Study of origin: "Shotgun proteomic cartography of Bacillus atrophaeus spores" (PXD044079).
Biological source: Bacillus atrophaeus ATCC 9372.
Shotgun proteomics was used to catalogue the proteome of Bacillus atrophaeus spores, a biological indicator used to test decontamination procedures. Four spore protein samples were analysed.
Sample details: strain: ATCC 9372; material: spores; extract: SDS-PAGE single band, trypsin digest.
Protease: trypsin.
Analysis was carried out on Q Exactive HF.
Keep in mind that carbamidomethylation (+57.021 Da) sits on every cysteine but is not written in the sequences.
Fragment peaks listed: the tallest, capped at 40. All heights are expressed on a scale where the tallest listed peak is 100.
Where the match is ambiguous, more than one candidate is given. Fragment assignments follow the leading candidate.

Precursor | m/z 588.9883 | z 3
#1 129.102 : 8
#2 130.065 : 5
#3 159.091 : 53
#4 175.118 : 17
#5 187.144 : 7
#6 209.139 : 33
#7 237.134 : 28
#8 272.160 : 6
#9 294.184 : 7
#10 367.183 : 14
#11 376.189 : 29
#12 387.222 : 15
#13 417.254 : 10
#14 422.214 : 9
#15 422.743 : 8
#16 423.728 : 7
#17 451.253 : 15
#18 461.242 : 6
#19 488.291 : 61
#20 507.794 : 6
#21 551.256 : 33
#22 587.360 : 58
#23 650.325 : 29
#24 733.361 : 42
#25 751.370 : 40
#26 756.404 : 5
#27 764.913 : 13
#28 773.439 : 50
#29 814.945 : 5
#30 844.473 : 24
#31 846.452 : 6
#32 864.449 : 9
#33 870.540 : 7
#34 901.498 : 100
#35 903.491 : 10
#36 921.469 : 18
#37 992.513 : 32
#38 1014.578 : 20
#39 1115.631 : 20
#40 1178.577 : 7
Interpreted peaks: y1 175.12 | y3 417.25 | y4 488.29 | y5 587.36 | y5++ 294.18 | y6 773.44 | y6++ 387.22 | y7 844.47 | y7++ 422.74 | y8 901.50 | y8++ 451.25 | y9 1014.58 | y9++ 507.79 | y10 1115.63 | y14++ 764.91 | b2 237.13 | b4 422.21 | b5 551.26 | b6 650.33 | b7 751.37 | b7++ 376.19 | b8 864.45 | b9 921.47 | b9++ 461.24 | b10 992.51 | y6-NH3 756.40 | b7-H2O 733.36 | b7-H2O++ 367.18 | b8-H2O 846.45 | b8-H2O++ 423.73 | a2 209.14 | TIG internal 272.16 | W immonium 159.09
Rank 1: HVGQEVTIGAWVANKR
Match confidence: almost certain, 99%
Mods: none
Calculated mass: 1763.9431 Da
Precursor mass error: -0.0 ppm
Explained intensity: 94%
Backbone bonds with an ion: 12 of 15
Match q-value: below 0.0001
Neutral mass: 1763.943 Da